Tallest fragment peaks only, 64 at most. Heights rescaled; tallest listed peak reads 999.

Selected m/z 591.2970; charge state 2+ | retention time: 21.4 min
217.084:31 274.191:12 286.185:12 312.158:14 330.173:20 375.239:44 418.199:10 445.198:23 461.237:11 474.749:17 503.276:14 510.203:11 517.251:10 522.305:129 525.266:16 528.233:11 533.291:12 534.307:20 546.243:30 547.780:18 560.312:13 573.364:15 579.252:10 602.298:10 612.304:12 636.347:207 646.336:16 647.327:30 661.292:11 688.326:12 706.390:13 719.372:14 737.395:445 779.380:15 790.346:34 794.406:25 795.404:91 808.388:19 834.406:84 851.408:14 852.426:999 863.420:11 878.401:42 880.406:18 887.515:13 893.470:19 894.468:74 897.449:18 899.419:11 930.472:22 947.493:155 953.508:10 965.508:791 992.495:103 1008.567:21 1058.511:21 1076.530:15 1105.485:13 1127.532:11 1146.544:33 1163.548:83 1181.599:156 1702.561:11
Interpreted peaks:
852.426,y7
965.508,y8
737.395,y6
636.347,y5
947.493,y8-H2O
522.305,y4
834.406,y7-H2O
375.239,y3
217.084,b2
546.243,b5
445.198,b4
547.780,y9(2+)
474.749,y8-NH3(2+)
1076.530,y9-H2O
312.158,b3-H2O
719.372,y6-H2O
274.191,y2
528.233,b5-H2O
418.199,y7-NH3(2+)
Sequence: SEIDTNFTVR
Match probability: 0.99
Could also be: none close
Molecular formula: C50H80N14O19; Monoisotopic mass: 1180.5724 Da; Mass error: +5.9 ppm; Matched intensity: 72%; Backbone bonds with an ion: 8 of 9; Order not fixed by the main ion series: V9-R10

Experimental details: The sample is from Phytophthora nicotianae. Conditions of this sample: material: zoospore flagella membrane fraction; time: zoospore stage; medium: V8 liquid medium, then 2% water agar for 7 days, zoospores released in water; extract: membrane-enriched (Mem-PER), SDS-PAGE gel band in-gel tryptic digest. Protease: trypsin. MS instrument: timsTOF Pro.